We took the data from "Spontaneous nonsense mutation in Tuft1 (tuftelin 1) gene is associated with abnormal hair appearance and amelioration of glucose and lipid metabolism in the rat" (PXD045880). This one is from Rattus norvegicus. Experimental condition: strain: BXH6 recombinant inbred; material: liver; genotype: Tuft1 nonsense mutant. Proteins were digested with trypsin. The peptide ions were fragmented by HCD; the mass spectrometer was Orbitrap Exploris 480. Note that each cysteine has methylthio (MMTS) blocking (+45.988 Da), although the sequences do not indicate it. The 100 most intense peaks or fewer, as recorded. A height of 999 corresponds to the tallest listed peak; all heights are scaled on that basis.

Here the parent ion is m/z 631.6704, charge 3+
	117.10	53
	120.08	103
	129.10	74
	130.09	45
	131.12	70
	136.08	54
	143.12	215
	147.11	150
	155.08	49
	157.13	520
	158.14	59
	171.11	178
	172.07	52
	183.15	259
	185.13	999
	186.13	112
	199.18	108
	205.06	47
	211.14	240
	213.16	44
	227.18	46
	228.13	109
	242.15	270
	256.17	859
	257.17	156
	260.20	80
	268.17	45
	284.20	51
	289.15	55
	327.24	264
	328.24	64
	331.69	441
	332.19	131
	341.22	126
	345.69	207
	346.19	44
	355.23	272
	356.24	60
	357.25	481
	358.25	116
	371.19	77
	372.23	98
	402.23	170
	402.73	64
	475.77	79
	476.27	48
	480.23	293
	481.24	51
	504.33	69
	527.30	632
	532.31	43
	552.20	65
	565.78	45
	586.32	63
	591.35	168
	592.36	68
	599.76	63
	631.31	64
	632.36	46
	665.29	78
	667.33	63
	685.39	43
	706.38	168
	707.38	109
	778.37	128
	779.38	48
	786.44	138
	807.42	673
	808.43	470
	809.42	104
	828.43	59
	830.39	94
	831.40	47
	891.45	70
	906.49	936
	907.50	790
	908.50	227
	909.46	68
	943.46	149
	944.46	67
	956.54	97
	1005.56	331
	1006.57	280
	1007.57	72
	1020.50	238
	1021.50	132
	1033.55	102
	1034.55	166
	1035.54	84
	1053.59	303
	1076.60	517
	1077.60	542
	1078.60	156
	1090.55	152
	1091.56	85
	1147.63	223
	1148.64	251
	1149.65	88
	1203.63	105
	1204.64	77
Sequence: REGHPILFLYYEDLK
Probability: 0.90
Mods: none; Theoretical neutral mass: 1891.9832 Da; Error: +3.2 ppm; Share of listed intensity explained: 13%; Backbone bonds with an ion: 9 of 14; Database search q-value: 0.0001
Assigned peaks: b_4 (480.23), b_6++ (345.69), b_7++ (402.23), y_8 (1090.55), y_1 (147.11), y_7 (943.46), b_7-NH3 (786.44), y_9 (1203.63), imm. F (120.08), y_6 (830.39), y_2 (260.20), b_8++ (475.77), y_9 iso1 (1204.64), y_1-H2O (129.10), b_7++ iso1 (402.73), y_5 (667.33), b_5++ (289.15), imm. Y (136.08), b_4 iso1 (481.24), b_8++ iso1 (476.27), y_1-NH3 (130.09), b_6++ iso1 (346.19), b_9++ (532.31)
Probable second peptide in the scan: IAAVVTDSFPLK, charge 2, m/z 630.87; its peaks: b_2 (185.13), b_3 (256.17), b_4 (355.23), y_3 (357.25), y_5 (591.35), y_6 (706.38), y_7 (807.42), y_8 (906.49), y_9 (1005.56), y_10 (1076.60), y_11 (1147.63)